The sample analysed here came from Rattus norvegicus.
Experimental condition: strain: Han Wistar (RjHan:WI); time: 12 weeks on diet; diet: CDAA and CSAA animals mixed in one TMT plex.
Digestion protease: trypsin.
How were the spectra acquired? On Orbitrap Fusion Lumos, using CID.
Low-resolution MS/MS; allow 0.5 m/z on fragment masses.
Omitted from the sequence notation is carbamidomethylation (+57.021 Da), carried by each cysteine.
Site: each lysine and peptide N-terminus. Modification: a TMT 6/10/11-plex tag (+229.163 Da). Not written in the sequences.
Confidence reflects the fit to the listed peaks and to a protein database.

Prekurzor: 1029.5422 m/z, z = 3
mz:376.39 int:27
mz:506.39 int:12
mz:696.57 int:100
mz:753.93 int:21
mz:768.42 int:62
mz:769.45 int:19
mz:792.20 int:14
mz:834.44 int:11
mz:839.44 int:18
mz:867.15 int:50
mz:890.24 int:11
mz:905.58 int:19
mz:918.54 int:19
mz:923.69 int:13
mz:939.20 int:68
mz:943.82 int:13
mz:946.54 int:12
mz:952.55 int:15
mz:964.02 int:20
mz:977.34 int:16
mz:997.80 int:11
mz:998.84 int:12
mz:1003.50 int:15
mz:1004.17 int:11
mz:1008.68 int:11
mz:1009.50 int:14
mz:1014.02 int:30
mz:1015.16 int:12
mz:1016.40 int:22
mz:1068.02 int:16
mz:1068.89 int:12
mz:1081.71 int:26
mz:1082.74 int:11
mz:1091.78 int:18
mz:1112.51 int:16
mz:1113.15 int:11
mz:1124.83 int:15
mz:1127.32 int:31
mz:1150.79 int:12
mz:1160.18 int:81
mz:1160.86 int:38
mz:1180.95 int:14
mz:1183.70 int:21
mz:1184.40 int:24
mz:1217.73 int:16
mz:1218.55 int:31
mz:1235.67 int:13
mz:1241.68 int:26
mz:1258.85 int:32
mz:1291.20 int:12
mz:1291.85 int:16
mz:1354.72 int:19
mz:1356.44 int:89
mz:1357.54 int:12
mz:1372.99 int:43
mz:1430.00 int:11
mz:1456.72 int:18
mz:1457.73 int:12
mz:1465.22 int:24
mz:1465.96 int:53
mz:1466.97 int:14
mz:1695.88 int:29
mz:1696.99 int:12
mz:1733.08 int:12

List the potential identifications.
{"LYFDALECLPEDKEALTEDK": "firm"}

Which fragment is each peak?
  376.39 y1 +K
  834.44 y5
  905.58 y6 +A
  696.57 y8 2+ +KE
  1733.08 y11 +PED
  867.15 y11 2+
  923.69 y12 2+ +L
  1003.50 y13 2+ +C
  1068.02 y14 2+ +E
  1124.83 y15 2+ +L
  1160.18 y16 2+ +A
  1217.73 y17 2+ +D
  1291.20 y18 2+ +F
  1372.99 y19 2+ +Y
  506.39 b2 +LY
  768.42 b4 +FD
  952.55 b6 +AL
  1081.71 b7 +E
  1241.68 b8 +C
  1354.72 b9 +L
  1695.88 b12 +PED
  1091.78 b14 2+ +KE
  1127.32 b15 2+ +A
  1183.70 b16 2+ +L
  1356.44 b19 2+ +TED
  839.44 b5 or b12-H2O 2+
  769.45 b4 M+1
  1082.74 b7 M+1
  1696.99 b12 M+1

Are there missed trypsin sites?
1, namely after K13.

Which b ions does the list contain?
b2, b4, b6, b7, b8, b9, b12, b14, b15, b16 and b19.